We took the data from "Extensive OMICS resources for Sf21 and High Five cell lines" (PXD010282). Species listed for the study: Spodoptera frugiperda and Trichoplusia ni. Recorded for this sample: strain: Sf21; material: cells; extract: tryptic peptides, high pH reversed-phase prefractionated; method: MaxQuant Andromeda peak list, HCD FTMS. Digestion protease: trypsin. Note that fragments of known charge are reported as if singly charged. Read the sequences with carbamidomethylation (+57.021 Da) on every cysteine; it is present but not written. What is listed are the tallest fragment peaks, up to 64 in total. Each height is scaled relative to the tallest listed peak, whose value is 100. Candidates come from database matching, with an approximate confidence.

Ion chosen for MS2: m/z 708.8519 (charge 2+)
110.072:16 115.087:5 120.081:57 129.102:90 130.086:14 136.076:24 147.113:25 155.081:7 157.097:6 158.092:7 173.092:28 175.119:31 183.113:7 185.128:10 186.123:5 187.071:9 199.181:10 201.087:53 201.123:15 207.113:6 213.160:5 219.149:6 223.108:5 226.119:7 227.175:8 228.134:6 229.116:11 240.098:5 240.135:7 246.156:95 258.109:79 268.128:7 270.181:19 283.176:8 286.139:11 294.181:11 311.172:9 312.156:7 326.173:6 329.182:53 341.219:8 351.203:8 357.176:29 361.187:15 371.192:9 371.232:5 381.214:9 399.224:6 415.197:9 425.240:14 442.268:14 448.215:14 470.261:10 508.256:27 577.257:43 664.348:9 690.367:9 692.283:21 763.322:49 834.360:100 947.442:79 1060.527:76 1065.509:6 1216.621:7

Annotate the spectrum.
175.119  y1 +R
246.156  y2 +A
361.187  y3 +D
448.215  y4 +S
577.257  y5 +E
692.283  y6 +D
763.322  y7 +A
834.360  y8 +A
947.442  y9 +L
1060.527  y10 +L
1216.621  y12 +GV
201.087  b2 +AE
258.109  b3 +G
357.176  b4 +V
470.261  b5 +L
158.092  y1-NH3
240.098  b3-H2O
173.092  a2
329.182  a4
442.268  a5
129.102  GV-CO internal
157.097  GV internal
185.128  LA internal
187.071  EG internal
199.181  LL-CO internal
213.160  VL internal
227.175  LL internal
268.128  EGV-H2O internal
270.181  GVL internal
286.139  EGV internal
371.192  LAAD internal
399.224  EGVL internal

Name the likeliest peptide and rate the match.
* AEGVLLAADESDAR - confident

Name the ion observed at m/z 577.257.
Peak at m/z 577.257, assigned y5: the last 5 residues (ESDAR), charge 1+.

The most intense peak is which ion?
For m/z 834.360, the assignment is y8: the last 8 residues (AADESDAR), charge 1+.